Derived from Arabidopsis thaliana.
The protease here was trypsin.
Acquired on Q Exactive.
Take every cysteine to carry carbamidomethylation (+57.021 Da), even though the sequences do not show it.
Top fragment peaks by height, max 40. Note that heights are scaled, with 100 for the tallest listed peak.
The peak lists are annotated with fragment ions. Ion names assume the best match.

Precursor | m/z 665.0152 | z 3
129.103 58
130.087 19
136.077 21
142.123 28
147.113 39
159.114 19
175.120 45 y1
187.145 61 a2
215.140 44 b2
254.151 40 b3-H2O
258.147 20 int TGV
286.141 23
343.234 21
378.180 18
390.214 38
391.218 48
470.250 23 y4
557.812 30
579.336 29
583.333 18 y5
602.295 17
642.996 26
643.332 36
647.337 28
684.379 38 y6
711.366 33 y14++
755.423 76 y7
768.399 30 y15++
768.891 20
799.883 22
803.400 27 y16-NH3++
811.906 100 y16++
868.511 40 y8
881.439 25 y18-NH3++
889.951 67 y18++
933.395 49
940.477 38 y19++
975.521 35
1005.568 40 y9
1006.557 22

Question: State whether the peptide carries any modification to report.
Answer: No, nothing to report.

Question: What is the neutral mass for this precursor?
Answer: It is 1992.024 Da, since (m/z − 1.00728) × 3 gives that value.

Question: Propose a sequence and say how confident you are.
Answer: ITGVSNSGGSQHLATLTGHR
Probability correct: 99%